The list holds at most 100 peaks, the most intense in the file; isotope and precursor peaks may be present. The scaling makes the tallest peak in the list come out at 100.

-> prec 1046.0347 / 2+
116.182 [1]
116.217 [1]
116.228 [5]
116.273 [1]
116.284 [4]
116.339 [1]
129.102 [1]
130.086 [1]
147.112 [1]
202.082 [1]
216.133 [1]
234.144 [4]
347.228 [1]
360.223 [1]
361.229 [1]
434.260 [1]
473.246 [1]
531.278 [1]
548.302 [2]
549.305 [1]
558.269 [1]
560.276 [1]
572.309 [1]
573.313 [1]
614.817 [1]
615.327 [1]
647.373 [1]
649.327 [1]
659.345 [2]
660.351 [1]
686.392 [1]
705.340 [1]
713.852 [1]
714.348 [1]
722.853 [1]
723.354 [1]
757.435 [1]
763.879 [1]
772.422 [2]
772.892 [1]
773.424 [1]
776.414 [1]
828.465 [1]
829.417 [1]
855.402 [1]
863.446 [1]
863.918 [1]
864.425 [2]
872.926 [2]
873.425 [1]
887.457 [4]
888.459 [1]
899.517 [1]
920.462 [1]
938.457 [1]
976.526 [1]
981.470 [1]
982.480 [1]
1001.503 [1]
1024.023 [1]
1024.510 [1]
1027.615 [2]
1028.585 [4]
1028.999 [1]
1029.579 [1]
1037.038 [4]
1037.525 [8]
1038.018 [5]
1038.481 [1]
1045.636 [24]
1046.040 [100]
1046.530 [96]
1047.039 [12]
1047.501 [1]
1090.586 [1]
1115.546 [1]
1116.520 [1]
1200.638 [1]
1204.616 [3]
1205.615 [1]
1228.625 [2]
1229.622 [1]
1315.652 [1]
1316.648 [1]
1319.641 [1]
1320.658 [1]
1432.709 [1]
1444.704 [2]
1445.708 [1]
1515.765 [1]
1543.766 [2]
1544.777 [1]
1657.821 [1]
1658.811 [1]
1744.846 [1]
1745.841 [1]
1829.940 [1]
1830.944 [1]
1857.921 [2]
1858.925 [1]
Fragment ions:
y1	147.112
y2	234.144
y3	347.228
y4	434.260
y5	548.302
y6	647.373
y7	776.414
y8	863.446
y9	976.526
y10	1090.586
y11	1204.616
y12	1319.641
y13	1432.709
b4	473.246
b5	560.276
b6	659.345
b7	772.422
b8	887.457
b9	1001.503
b10	1115.546
b10(2+)	558.269
b11	1228.625
b11(2+)	614.817
b12	1315.652
b13	1444.704
b13(2+)	722.853
b14	1543.766
b15	1657.821
b15(2+)	829.417
b16	1744.846
b16(2+)	872.926
b17	1857.921
y1-18	129.102
y1-17	130.086
y2-18	216.133
y5-17	531.278
y17-18	1829.940
b12-18(2+)	649.327
b13-18(2+)	713.852
b14-17(2+)	763.879
b16-18(2+)	863.918
b16-17(2+)	864.425
b17-18(2+)	920.462
a11	1200.638
a14	1515.765
parent-18(2+)	1037.038
parent-17(2+)	1037.525
parent(2+)	1046.040
NS internal	202.082
y5 isotope	549.305
b6 isotope	660.351
b13-18(2+) isotope	714.348
b13(2+) isotope	723.354
b7 isotope	773.424
b16(2+) isotope	873.425
b8 isotope	888.459
parent-17(2+) isotope	1038.018
y11 isotope	1205.615
b11 isotope	1229.622
b12 isotope	1316.648
b13 isotope	1445.708
b14 isotope	1544.777
b15 isotope	1658.811
b16 isotope	1745.841
y17-18 isotope	1830.944
b17 isotope	1858.925
Leading candidate: RSTQSVLDNNLSEVNSISK (very high)
PTMs: none | Formula: C85H147N27O34 | Precursor error: -2.6 ppm | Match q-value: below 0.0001 | Precursor neutral mass: 2090.055 Da

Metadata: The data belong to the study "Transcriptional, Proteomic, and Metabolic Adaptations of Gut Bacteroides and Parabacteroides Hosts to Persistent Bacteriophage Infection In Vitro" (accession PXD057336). The sample was digested using trypsin. Spectra from Orbitrap Exploris 480, fragmentation method HCD.